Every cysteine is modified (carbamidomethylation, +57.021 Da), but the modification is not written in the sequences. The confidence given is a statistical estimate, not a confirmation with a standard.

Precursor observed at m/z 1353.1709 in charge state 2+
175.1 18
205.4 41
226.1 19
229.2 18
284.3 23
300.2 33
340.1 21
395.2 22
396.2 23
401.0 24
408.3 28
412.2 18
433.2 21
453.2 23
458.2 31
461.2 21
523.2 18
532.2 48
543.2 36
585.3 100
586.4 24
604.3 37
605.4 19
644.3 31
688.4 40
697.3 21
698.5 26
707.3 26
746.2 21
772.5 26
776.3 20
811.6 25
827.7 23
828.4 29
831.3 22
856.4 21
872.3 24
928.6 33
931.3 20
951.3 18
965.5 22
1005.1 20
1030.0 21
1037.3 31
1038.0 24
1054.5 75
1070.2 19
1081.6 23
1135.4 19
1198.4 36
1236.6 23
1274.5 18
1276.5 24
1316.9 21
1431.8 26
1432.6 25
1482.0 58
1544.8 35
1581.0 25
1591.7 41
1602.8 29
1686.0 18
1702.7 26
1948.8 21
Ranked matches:
1. TMVEAVKDETGLDFDNLELPEAIR: 99%
PTMs: none; Chemical formula: C117H189N29O42S; Calculated mass: 2704.3266 Da; Precursor error: +0.3 ppm; Bond coverage: 10 of 23; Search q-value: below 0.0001; Species: Trichodesmium erythraeum; Neutral mass: 2704.327 Da; Order not shown by the fragments: T1-E4, K7-E9, T10-G11, D13-D15, N16-E18, P20-I23
Annotation:
ion	m/z
y1	175.1
a4	433.2
b4	461.2
b5	532.2
y5	585.3
y5 isotope	586.4
y6	698.5
y12-H2O++	707.3
b8-H2O	856.4
y18++	1038.0
y9	1054.5
b12	1274.5
y12	1431.8
y12 isotope	1432.6
y13	1544.8
y15	1702.7

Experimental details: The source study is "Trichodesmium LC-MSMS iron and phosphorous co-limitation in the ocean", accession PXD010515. Sample species: Trichodesmium erythraeum IMS101. Conditions of this sample: strain: IMS101. The digest was prepared with trypsin. Mass spectrometer used: Orbitrap Fusion. The fragment scans are low resolution (about ±0.5 m/z).